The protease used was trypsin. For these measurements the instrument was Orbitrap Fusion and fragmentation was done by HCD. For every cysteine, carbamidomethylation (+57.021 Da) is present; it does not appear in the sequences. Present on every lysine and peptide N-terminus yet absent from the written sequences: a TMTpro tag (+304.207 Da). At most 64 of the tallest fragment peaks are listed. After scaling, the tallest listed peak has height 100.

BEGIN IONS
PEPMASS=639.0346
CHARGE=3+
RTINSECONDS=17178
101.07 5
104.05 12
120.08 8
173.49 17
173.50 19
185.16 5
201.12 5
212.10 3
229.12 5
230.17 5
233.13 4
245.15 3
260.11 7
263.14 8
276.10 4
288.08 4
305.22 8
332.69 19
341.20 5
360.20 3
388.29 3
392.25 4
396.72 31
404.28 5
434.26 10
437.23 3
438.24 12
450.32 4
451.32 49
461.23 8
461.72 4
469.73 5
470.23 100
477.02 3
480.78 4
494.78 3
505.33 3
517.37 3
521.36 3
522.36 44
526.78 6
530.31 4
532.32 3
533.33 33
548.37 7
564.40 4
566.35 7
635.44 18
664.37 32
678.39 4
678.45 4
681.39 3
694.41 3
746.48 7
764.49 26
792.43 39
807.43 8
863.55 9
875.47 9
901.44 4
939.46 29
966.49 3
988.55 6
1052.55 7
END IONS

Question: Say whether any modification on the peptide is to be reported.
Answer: Yes (oxidation on M5).

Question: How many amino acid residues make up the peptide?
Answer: Residue count: 11.

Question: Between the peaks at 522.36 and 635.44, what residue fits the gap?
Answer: The gap equals 113.08 and corresponds to leucine or isoleucine (L/I), which has a residue mass of 113.08.

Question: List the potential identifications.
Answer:
- EVMQM(ox)LVELAK - 99%

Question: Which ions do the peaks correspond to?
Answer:
451.32	y1
522.36	y2
792.43	b4
533.33	b2
664.37	b3
939.46	b5
764.49	y4
635.44	y3
104.05	imm M
434.26	b1
875.47	b5-CH4SO
863.55	y5
305.22	intact tag
1052.55	b6
746.48	y4-H2O
260.11	internal MQ
988.55	b6-CH4SO
101.07	imm Q
201.12	internal VE-CO
229.12	internal VE
276.10	internal QM(ox)
360.20	internal M(ox)LV
505.33	a2

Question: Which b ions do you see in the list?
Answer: b1, b2, b3, b4, b5 and b6.

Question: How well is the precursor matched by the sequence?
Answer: The computed m/z is 639.0345; the error is therefore +0.2 ppm.

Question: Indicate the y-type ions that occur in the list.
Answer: y1, y2, y3, y4 and y5.

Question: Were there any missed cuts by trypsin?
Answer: None.